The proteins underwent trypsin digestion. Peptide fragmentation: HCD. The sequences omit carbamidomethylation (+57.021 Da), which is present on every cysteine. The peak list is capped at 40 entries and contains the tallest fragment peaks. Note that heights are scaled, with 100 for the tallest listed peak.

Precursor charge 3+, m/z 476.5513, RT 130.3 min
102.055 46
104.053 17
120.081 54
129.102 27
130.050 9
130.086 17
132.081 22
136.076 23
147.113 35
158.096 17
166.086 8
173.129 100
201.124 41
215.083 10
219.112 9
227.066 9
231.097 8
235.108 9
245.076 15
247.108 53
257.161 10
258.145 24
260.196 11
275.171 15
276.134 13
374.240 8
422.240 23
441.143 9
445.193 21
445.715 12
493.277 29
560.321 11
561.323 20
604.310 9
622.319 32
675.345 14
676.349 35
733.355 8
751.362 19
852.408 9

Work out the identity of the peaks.
147.113: y1 +K; 275.171: y2 +Q; 422.240: y3 +F; 493.277: y4 +A; 622.319: y5 +E; 751.362: y6 +E; 852.408: y7 +T; 201.124: b2 +SI; 445.193: b4 +ED; 129.102: y1-H2O; 130.086: y1-NH3; 257.161: y2-H2O; 258.145: y2-NH3; 604.310: y5-H2O; 733.355: y6-H2O; 173.129: a2; 219.112: AF internal; 227.066: ED-H2O internal; 231.097: TE internal; 245.076: ED internal; 276.134: FQ internal; 102.055: imm. E; 104.053: imm. M; 120.081: imm. F

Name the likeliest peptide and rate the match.
SIEDMTEEAFQK
Est. probability: 0.99

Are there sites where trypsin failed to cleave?
Missed cleavages: none.

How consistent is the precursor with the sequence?
Expected m/z 476.5501; deviation +2.4 ppm.

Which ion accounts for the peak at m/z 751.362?
At m/z 751.362 the ion is y6, which denotes the last 6 residues (EEAFQK), charge 1+.